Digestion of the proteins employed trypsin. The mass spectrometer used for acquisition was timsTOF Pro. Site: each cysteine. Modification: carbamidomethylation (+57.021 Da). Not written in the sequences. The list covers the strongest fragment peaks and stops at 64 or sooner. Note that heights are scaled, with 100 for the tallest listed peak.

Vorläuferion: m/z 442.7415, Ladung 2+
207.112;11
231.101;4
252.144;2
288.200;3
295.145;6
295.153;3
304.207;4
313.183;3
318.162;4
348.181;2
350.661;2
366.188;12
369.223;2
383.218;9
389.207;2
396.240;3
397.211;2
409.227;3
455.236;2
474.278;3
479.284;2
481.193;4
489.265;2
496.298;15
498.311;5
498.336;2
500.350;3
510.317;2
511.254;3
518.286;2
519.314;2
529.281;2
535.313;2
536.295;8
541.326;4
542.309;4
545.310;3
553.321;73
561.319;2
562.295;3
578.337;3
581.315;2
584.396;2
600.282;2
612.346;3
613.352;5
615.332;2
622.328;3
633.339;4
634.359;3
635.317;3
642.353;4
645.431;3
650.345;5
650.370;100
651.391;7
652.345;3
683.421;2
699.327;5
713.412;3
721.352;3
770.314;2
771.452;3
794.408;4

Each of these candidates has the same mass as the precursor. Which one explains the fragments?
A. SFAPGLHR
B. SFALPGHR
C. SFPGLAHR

The answer is C, SFPGLAHR. Ion matches (b and y): 1 for A, 1 for B and 4 for C.

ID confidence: 0.99
Peak identities: 650.37 [y(6)+] | 553.32 [y(5)+] | 496.30 [y(4)+] | 366.19 [y(3)-NH3+] | 207.11 [a(2)+] | 383.22 [y(3)+] | 536.30 [y(5)-NH3+] | 633.34 [y(6)-NH3+] | 295.15 [y(2)-NH3+]